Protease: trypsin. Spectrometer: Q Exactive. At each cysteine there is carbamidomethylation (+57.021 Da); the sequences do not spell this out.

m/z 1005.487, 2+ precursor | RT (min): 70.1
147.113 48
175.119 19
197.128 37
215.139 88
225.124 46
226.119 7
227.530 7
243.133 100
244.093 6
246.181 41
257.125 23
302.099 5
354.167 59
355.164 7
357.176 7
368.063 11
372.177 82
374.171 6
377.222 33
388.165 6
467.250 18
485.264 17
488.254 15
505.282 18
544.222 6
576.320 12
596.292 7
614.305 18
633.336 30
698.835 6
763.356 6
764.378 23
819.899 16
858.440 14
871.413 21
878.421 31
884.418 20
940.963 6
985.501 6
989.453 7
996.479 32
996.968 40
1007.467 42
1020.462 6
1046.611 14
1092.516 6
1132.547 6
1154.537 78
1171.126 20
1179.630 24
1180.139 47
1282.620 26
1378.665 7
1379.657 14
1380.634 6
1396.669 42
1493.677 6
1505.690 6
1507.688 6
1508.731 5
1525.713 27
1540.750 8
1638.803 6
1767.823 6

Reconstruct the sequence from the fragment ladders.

Precursor neutral mass is 2008.959 Da (m/z 1005.487, charge state 2+).

Stepping through the y ions from the C-terminus, beginning from water plus a proton (19.018):
y1 147.113: +128.095 = K
y2 246.181: +99.068 = V
y3 377.222: +131.041 = M
y4 505.282: +128.060 = Q
y5 576.320: +71.038 = A
y6 633.336: +57.016 = G
y7 764.378: +131.042 = M
y8 878.421: +114.043 = N
y9 1007.467: +129.046 = E
y10 1154.537: +147.070 = F
y11 1282.620: +128.083 = K
y12 1396.669: +114.049 = N
y13 1525.713: +129.044 = E
y14 1638.803: +113.090 = L/I
Delta mass, final y ion to intact peptide (MH+): 371.16 = residues not identified by this step

b-ion series, N-terminus onward, starting at 1.007 (a proton):
b2 243.133: +242.126 = maybe E + L/I, or K + N; order not shown
b3 372.177: +129.044 = E
b4 485.264: +113.087 = L/I
b5 614.305: +129.041 = E
b 1132.547: +518.242 = residues not identified by this step
b 1505.690: +373.143 = residues not identified by this step

So far the sequence reads [242.126]ELENKFENMGAQMVK, with masses in place of the unread parts. Mass does not tell L from I, so L stands for either.

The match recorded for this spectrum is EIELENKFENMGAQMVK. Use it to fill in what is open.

- EI: calculated 242.127, observed 242.126
Its calculated mass is 2008.960 Da, and the precursor gives 2008.959.

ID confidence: 0.99
Assignments: b2 (243.13); a2 (215.14); b3 (372.18); y10 (1154.54); b3-H2O (354.17); y1 (147.11); b2-H2O (225.12); y12 (1396.67); y9 (1007.47); y2 (246.18); precursor-NH3 2+ (996.97); y3 (377.22); precursor-H2O 2+ (996.48); y8 (878.42); y6 (633.34); y13 (1525.71); y11 (1282.62); y7 (764.38); int. GAQ (257.13); y15 2+ (884.42); b5 (614.31); y4 (505.28); b4-H2O (467.25); b4 (485.26); y14 2+ (819.90); y4-NH3 (488.25); y12-NH3 (1379.66); y5 (576.32); int. LEN (357.18); b5-H2O (596.29); y12-H2O (1378.67); y9-H2O (989.45); b9 (1132.55); y13-H2O (1507.69); int. EN (244.09); y13 2+ (763.36); y15 (1767.82); int. MGAQ (388.17); y14 (1638.80); y16 2+ (940.96); y12 2+ (698.84); b13 (1505.69); b8-H2O (985.50)